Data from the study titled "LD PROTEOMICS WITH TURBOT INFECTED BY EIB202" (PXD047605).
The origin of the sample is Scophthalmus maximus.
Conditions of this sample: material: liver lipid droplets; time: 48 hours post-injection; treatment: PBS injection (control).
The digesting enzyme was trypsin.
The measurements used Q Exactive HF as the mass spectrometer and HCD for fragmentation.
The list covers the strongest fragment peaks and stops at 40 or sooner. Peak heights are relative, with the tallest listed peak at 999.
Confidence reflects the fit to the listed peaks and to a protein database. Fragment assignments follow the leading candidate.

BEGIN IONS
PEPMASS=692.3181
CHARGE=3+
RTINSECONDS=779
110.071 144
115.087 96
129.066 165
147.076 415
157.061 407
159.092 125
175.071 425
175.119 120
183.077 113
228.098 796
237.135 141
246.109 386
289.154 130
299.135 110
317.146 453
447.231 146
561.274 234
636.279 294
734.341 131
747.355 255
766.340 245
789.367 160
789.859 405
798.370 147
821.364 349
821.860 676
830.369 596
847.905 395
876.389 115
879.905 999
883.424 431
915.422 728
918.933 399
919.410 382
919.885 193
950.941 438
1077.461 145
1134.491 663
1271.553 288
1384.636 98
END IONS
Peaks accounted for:
- 175.119: y1 +R
- 447.231: y4 +SAN
- 561.274: y5 +N
- 747.355: y6 +W
- 876.389: y7 +E
- 1134.491: y11
- 1271.553: y12 +H
- 636.279: y12++
- 1384.636: y13 +L
- 766.340: y14++ +M(ox)
- 830.369: y15++ +Q
- 879.905: y16++ +V
- 915.422: y17++ +A
- 950.941: y18++ +A
- 175.071: b2 +SS
- 246.109: b3 +A
- 317.146: b4 +A
- 734.341: y14-CH4SO++
- 798.370: y15-CH4SO++
- 821.364: y15-H2O++
- 821.860: y15-NH3++
- 847.905: y16-CH4SO++
- 883.424: y17-CH4SO++
- 157.061: b2-H2O
- 228.098: b3-H2O
- 299.135: b4-H2O
- 147.076: a2
- 110.071: Imm-H
- 159.092: Imm-W
Peptide call: SSAAVQM(ox)LHGGGSEWNSANR [0.99]
Formula: C84H131N29O31S
Error: +1.8 ppm
Share of listed intensity explained: 82%
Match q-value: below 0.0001
Stretches of unproven order: G10-S13, S17-N19